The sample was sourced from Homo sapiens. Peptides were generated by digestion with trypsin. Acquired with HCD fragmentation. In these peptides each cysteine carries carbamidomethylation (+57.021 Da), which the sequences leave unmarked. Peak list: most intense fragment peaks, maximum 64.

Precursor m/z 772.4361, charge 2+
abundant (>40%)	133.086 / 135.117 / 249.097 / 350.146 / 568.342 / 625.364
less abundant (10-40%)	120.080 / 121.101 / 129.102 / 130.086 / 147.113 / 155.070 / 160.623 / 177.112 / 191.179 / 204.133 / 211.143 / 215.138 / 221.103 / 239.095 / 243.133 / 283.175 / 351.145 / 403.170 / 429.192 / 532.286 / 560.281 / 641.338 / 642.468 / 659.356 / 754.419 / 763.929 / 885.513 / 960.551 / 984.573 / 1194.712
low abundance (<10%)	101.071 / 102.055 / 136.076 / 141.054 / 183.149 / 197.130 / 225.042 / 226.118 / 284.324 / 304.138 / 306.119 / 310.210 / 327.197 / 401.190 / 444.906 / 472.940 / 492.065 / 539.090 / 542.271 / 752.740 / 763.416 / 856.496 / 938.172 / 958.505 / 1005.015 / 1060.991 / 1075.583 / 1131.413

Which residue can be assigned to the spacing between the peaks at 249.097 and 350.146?
Observed 101.049, residue mass 101.048, matched to threonine (T).

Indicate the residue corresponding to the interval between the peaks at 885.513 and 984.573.
The interval measures 99.060 and matches valine (V), residue mass 99.068.

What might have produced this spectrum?
(pyro)-QHTPLVLFGPPGIGK - 0.99

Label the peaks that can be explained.
| m/z | ion |
|---|---|
| 147.113 | y1 |
| 204.133 | y2 |
| 568.342 | y6 |
| 625.364 | y7 |
| 885.513 | y9 |
| 984.573 | y10 |
| 1194.712 | y12 |
| 249.097 | b2 |
| 350.146 | b3 |
| 560.281 | b5 |
| 659.356 | b6 |
| 129.102 | y1-H2O |
| 130.086 | y1-NH3 |
| 429.192 | b4-H2O |
| 542.271 | b5-H2O |
| 641.338 | b6-H2O |
| 754.419 | b7-H2O |
| 958.505 | b9-H2O |
| 221.103 | a2 |
| 532.286 | a5 |
| 763.416 | prec-H2O^2 |
| 763.929 | prec-NH3^2 |
| 183.149 | internal PL-CO |
| 211.143 | internal PL |
| 310.210 | internal PLV |
| 101.071 | imm Q |
| 120.080 | imm F |